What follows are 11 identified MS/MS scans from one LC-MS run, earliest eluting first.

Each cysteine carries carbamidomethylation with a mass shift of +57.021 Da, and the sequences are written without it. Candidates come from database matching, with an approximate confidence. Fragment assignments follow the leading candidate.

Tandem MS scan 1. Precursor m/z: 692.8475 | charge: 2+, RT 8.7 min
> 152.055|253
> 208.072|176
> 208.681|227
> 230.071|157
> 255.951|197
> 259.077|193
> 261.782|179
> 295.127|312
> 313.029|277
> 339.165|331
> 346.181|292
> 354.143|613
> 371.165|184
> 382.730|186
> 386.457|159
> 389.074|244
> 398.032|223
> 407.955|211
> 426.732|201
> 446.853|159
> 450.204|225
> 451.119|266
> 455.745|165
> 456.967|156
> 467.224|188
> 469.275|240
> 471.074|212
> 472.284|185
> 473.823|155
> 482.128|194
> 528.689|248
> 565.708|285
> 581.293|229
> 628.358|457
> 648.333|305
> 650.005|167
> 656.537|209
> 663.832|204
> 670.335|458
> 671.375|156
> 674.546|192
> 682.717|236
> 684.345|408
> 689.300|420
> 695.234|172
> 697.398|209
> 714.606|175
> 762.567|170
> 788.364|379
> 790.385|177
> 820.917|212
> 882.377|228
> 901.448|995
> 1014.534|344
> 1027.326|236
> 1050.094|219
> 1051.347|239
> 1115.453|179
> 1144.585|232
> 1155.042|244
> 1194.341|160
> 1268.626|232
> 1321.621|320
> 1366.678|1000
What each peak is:
346.18: y3 +NGR
689.30: y6 +NND
788.36: y7 +V
901.45: y8 +L
1014.53: y9 +L
371.17: b3 +QNQ
354.14: b3-NH3
467.22: b4-NH3
684.35: precursor-NH3 2+
469.28: int(NQLL)
Suggested sequence: QNQLLVNNDNGR (prob. 90%)
Calculated mass: 1383.6855 Da
Precursor error: -3.6 ppm
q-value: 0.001
Taxon: Halobacterium salinarum

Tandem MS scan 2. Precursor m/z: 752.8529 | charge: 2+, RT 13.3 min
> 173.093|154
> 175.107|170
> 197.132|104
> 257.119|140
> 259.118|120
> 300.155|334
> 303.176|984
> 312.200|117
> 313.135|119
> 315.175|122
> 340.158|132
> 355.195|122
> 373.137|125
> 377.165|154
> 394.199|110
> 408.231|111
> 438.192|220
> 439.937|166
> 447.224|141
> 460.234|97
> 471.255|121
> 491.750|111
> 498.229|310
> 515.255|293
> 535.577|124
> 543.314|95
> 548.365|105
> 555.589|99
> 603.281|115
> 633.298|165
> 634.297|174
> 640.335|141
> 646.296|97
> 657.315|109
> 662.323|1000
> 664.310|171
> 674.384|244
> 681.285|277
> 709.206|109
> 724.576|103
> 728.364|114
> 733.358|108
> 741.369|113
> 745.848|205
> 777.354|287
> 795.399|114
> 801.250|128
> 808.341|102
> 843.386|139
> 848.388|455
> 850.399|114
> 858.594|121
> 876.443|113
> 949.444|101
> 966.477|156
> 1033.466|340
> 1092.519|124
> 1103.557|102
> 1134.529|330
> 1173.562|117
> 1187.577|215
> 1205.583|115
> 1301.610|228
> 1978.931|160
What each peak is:
303.18: y2 +QR
515.26: y4 +PD
662.32: y5 +F
777.35: y6 +D
848.39: y7 +A
1033.47: y9 +NA
1134.53: y10 +T
603.28: y11 2+ +A
300.16: b3 +DAL
657.32: b7
728.36: b8 +A
843.39: b9 +D
498.23: y4-NH3
1301.61: y12-NH3
173.09: int(AT)
Suggested sequence: DALATNAADFPDQR (prob. 99%)
Calculated mass: 1503.6954 Da
Precursor error: -2.7 ppm
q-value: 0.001
Taxon: Halobacterium salinarum

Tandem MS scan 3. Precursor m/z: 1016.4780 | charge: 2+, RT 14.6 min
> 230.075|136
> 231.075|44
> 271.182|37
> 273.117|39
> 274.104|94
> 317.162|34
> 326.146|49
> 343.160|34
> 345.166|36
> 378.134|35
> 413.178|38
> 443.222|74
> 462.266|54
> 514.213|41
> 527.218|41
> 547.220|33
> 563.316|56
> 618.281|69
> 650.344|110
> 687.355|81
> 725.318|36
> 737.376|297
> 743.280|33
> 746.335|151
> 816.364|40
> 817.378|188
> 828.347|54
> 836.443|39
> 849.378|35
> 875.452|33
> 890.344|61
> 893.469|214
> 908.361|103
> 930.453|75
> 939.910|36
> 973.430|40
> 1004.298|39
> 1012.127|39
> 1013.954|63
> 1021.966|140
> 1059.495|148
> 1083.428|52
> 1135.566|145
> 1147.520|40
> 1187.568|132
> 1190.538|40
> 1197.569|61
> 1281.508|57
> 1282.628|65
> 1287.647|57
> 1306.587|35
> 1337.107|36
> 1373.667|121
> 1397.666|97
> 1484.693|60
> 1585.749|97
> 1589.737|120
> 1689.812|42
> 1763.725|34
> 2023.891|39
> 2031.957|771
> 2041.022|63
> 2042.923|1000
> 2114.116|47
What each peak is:
618.28: y5
817.38: y8 +AGA
930.45: y9 +I
1059.50: y10 +E
1187.57: y11 +Q
1373.67: y13 +SV
1589.74: y15 +SE
443.22: b5
746.34: b8 +SES
1484.69: y14-H2O
326.15: b4-H2O
1197.57: b12-H2O
1397.67: b15-NH3
2031.96: precursor
273.12: int(SGQ)
Suggested sequence: ASGQVSESVQEIAGAADEQR (prob. 90%)
Calculated mass: 2030.9505 Da
Precursor error: -4.4 ppm
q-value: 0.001
Taxon: Halobacterium salinarum
Probable co-eluting peptide: SDAVNSSGGVKDNIDTSDFNQGVSSTSSIR, 3+, precursor 1015.47. Ions: b3 274.10, y4 462.27, y5 563.32, y6 650.34, y7 737.38, y8 836.44, y9 893.47, y11 1135.57, y12 1282.63, y15 1585.75, b20 2023.89, y19 2042.92

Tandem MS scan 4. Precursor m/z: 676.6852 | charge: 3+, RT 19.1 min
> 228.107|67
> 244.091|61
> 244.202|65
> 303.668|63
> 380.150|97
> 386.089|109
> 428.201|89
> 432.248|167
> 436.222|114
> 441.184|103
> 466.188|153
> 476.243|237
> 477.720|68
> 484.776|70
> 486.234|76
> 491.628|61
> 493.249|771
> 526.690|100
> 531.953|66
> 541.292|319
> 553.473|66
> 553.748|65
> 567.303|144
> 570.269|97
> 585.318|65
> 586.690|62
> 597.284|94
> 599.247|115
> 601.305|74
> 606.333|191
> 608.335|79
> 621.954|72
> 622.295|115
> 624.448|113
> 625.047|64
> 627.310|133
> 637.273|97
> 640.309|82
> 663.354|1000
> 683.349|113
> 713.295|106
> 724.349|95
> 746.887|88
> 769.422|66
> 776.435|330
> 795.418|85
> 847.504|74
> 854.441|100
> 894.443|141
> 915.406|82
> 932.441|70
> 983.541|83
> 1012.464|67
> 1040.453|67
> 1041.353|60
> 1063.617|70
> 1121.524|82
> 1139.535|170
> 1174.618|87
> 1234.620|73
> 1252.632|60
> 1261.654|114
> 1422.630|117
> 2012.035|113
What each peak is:
436.22: y4
493.25: y5 +G
606.33: y6 +I
303.67: y6 2+
663.35: y7 +G
776.44: y8 +L
1174.62: y14
1261.65: y15 +S
541.29: b6
854.44: b9 +PES
1139.54: b14
1252.63: b15 +L
1121.52: b14-H2O
1234.62: b15-H2O
Suggested sequence: VLAAGEPESGGGGGLLGIGGFGR (prob. 90%)
Calculated mass: 2027.0436 Da
Precursor error: -4.8 ppm
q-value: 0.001
Taxon: Halobacterium salinarum

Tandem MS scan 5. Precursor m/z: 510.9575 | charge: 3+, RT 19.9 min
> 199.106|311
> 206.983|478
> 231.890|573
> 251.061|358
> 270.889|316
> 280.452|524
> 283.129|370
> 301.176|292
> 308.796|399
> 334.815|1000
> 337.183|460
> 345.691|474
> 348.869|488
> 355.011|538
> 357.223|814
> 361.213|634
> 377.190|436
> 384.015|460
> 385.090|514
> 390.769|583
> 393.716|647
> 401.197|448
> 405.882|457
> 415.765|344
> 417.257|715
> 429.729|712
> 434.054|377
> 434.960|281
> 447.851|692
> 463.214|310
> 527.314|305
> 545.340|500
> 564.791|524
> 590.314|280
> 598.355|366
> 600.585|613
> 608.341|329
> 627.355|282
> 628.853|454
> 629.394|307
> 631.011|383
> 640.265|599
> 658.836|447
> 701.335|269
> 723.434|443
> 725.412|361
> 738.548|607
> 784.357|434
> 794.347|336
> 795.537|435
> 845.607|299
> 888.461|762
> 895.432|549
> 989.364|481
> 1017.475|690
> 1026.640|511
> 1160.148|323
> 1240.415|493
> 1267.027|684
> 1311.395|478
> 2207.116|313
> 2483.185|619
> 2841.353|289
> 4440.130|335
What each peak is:
361.21: y3 +VSR
545.34: y5 +AL
199.11: b2 +TP
725.41: b8
608.34: b7-H2O
Suggested sequence: TPVVGTAVFNALVSR (prob. 90%)
Calculated mass: 1529.8566 Da
Precursor error: -3.9 ppm
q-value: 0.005
Taxon: Halobacterium salinarum

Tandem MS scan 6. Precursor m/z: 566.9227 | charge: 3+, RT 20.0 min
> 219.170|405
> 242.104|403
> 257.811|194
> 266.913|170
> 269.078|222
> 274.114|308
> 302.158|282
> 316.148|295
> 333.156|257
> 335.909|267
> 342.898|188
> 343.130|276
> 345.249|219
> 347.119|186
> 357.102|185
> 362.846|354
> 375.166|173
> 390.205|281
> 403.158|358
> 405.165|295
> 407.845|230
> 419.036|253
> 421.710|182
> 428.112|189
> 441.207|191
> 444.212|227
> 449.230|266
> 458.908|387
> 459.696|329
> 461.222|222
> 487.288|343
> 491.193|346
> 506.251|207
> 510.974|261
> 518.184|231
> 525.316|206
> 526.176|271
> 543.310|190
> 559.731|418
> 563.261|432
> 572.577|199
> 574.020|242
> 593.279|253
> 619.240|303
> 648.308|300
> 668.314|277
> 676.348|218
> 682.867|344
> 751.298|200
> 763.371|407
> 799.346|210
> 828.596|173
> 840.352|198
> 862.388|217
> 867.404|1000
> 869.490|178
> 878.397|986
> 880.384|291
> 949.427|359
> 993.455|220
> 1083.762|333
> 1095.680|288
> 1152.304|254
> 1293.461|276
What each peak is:
563.26: y4
676.35: y5 +I
763.37: y6 +S
878.40: y7 +D
949.43: y8 +A
799.35: y14 2+
668.31: y12-H2O 2+
619.24: b6-H2O
Suggested sequence: TDEFGSLADSIEQMR (prob. 90%)
Calculated mass: 1697.7567 Da
Precursor error: -6.1 ppm
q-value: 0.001
Taxon: Halobacterium salinarum

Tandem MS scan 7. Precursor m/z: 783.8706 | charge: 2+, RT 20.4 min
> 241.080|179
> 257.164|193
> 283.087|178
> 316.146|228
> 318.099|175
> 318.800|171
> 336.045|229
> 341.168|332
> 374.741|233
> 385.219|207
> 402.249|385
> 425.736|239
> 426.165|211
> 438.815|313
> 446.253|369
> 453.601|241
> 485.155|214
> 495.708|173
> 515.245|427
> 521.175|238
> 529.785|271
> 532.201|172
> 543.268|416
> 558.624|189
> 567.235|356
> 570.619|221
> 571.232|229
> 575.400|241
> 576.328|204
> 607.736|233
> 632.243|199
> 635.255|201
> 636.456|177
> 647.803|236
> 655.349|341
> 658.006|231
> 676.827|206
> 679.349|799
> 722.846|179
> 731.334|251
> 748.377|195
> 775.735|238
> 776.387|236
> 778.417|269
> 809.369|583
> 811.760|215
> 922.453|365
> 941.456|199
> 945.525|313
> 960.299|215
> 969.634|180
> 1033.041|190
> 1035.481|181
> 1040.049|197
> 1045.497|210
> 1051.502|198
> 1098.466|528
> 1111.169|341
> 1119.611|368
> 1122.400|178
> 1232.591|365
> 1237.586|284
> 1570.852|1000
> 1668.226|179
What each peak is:
402.25: y3 +NLR
809.37: y6 +YED
922.45: y7 +L
1051.50: y8 +E
1237.59: y9 +W
385.22: y3-NH3
Suggested sequence: SEIWELYEDNLR (prob. 90%)
Calculated mass: 1565.7362 Da
Precursor error: -6.1 ppm
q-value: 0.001
Taxon: Halobacterium salinarum

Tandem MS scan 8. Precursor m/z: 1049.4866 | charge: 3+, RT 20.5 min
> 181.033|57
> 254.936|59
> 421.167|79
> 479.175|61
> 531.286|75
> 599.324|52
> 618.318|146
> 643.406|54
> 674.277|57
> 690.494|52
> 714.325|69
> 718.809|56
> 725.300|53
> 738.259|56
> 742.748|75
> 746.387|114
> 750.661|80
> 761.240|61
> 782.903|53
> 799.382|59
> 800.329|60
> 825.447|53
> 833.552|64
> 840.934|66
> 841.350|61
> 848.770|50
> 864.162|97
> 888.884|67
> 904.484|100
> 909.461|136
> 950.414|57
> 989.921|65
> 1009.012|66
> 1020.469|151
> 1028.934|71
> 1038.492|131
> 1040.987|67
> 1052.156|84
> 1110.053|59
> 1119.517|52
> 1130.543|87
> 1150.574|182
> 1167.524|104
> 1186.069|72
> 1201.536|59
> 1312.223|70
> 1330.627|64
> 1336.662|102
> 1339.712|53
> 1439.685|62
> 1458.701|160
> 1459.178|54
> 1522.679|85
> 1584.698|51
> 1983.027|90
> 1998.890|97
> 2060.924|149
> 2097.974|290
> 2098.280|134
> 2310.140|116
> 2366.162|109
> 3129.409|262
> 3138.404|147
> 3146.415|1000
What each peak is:
531.29: y4
618.32: y5 +S
746.39: y6 +Q
909.46: y7 +Y
1150.57: y9 +LQ
1336.66: y10 +W
2310.14: y18
1458.70: y24 2+
1119.52: b19 2+
1020.47: y8-NH3
718.81: b13-H2O 2+
989.92: b17-H2O 2+
Suggested sequence: VMEEAGYGPDNKYELNWLQYQSPTWK (prob. 90%)
Calculated mass: 3145.4491 Da
Precursor error: -3.5 ppm
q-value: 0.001

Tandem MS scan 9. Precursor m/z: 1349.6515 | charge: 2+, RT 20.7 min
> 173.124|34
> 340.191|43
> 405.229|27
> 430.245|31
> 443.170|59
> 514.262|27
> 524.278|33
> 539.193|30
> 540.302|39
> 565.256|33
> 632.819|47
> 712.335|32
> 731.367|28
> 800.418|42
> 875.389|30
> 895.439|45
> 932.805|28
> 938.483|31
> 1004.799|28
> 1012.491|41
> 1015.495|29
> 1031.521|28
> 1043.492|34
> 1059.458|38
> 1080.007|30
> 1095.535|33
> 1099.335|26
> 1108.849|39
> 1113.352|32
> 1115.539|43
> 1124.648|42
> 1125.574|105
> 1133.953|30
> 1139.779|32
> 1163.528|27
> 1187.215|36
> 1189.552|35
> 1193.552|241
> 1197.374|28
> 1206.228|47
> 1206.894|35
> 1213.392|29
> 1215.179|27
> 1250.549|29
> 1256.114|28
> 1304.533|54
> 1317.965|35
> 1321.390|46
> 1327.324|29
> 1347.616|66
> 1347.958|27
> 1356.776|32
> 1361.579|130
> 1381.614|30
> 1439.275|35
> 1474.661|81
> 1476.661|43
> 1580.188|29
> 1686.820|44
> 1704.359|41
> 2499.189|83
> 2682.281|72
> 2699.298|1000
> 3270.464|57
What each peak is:
1361.58: y13
1474.66: y14 +I
1686.82: y16 +IV
1080.01: y20 2+
540.30: b5
1012.49: b9
1125.57: b10 +I
Suggested sequence: SLLPETDQQIVIGDESVYYSAEGGK (prob. 90%)
Calculated mass: 2697.3021 Da
Precursor error: -5.1 ppm
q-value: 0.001
Taxon: Halobacterium salinarum

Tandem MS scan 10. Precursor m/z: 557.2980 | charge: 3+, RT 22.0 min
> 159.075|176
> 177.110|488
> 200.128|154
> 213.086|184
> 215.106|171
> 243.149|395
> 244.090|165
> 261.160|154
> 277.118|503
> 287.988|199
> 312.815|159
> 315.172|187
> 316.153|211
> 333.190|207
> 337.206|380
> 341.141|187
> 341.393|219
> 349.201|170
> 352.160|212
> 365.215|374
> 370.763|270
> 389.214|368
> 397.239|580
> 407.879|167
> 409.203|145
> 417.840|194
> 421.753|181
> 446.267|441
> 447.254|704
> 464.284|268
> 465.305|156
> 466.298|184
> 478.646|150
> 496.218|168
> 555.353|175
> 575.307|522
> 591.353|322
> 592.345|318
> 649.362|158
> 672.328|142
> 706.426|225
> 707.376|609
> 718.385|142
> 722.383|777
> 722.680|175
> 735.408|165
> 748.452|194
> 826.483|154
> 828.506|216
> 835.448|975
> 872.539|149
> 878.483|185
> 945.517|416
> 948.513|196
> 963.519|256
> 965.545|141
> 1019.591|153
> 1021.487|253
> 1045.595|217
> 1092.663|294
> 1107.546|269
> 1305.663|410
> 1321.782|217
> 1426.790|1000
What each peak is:
333.19: y3 +GTR
446.27: y4 +I
575.31: y5 +E
722.38: y6 +F
835.45: y7 +L
963.52: y8 +Q
1426.79: y13
244.09: b3 +AGD
341.14: b4 +P
707.38: b8
948.51: b10 +QL
315.17: y3-H2O
316.15: y3-NH3
945.52: y8-H2O
365.22: int(PPGI)
389.21: int(QLF)
464.28: int(PPGIV)
Suggested sequence: AGDPPGIVQLFEIGTR (prob. 90%)
Calculated mass: 1668.8835 Da
Precursor error: -6.8 ppm
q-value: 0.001
Taxon: Halobacterium salinarum

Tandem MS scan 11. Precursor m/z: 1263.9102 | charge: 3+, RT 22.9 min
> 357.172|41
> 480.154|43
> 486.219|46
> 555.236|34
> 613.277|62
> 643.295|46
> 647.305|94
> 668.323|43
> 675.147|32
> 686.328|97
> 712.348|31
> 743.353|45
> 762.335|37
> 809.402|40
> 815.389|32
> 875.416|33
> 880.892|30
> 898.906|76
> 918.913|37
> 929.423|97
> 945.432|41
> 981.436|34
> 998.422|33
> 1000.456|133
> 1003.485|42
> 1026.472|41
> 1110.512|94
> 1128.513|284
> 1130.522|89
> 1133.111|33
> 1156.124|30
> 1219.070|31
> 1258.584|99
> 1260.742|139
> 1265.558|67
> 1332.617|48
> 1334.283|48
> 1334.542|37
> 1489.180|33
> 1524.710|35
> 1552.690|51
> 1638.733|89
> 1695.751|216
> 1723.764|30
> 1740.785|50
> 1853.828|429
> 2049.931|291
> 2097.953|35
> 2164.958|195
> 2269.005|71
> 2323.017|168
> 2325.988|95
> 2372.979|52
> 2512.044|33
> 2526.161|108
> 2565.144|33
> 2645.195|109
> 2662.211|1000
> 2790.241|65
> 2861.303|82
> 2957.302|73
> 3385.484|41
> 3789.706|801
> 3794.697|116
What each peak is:
647.31: y5
762.34: y6 +D
875.42: y7 +L
1003.49: y8 +Q
1265.56: y10 +FD
1638.73: y13 +PFE
1695.75: y14 +G
898.91: y15 2+ +T
1853.83: y16 +G
2049.93: y18 +PV
2164.96: y19 +D
2323.02: y21 +GT
2565.14: y23 +EL
2662.21: y24 +P
2790.24: y25 +Q
2861.30: y26 +A
1552.69: y29 2+ +GAD
357.17: b3 +DQI
486.22: b4 +E
686.33: b6 +SL
743.35: b7 +G
929.42: b9 +AD
1000.46: b10 +A
1128.51: b11 +Q
1524.71: b15
1740.79: b17 +TD
918.91: y16-NH3 2+
2645.20: y24-NH3
555.24: b5-H2O
668.32: b6-H2O
1110.51: b11-H2O
1723.76: b17-NH3
3789.71: precursor
613.28: int(PELGTD)
Suggested sequence: DQIESLGADAQPELGTDPVGTGPFEFDQLDNETQR (prob. 99%)
Calculated mass: 3788.7289 Da
Precursor error: -5.3 ppm
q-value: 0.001

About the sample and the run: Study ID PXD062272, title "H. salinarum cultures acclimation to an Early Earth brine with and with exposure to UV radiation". Biological source: Halobacterium salinarum NRC-1. Protein cleavage by trypsin. Instrument | maXis.